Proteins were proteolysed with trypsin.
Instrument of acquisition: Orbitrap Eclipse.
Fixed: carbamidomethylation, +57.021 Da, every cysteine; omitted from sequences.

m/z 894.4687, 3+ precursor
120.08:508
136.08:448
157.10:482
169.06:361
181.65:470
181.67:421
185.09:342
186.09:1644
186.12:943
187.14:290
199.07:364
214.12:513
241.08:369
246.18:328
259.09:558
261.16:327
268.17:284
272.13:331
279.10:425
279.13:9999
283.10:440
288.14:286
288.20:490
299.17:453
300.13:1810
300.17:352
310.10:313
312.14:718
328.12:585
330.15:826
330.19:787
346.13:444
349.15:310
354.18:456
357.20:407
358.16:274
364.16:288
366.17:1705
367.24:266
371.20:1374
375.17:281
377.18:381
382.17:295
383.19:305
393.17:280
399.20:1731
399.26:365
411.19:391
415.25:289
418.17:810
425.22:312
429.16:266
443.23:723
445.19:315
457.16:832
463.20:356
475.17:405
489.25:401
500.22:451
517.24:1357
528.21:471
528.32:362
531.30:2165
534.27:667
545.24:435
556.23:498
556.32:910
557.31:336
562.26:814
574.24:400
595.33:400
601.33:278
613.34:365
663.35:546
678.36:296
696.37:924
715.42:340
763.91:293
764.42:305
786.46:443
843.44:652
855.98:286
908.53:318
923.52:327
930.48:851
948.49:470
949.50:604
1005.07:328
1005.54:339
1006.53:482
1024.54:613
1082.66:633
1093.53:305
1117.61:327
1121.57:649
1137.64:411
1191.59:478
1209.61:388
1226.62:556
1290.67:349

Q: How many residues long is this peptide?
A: Residues: 25.

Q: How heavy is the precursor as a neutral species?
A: It comes to 2680.384 Da, via (m/z − 1.00728) × 3.

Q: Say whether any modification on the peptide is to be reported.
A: Yes, specifically oxidation on M13.

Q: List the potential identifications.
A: ESEEVVLNALALM[Oxidation]ELTHAALPGMVK - 99%

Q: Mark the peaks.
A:
mz,ion
199.07,b2-18
246.18,y2
328.12,b3-18
346.13,b3
457.16,b4-18
475.17,b4
531.30,y5
556.23,b5-18
574.24,b5
715.42,y7
763.91,y14^2+
764.42,y14^2+ 13C
786.46,y8
855.98,y16^2+
923.52,y9
948.49,b17^2+
1005.07,y19^2+
1006.53,y10-18
1024.54,y10
1137.64,y11
1209.61,b23-18^2+

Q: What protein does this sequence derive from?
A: Possible ketoacyl reductase (Rv1544, Q10782), residues 109 to 133.

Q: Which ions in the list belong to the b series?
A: b3, b4, b5 and b17.

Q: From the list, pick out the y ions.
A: y2, y5, y7, y8, y9, y10, y11, y14, y16 and y19.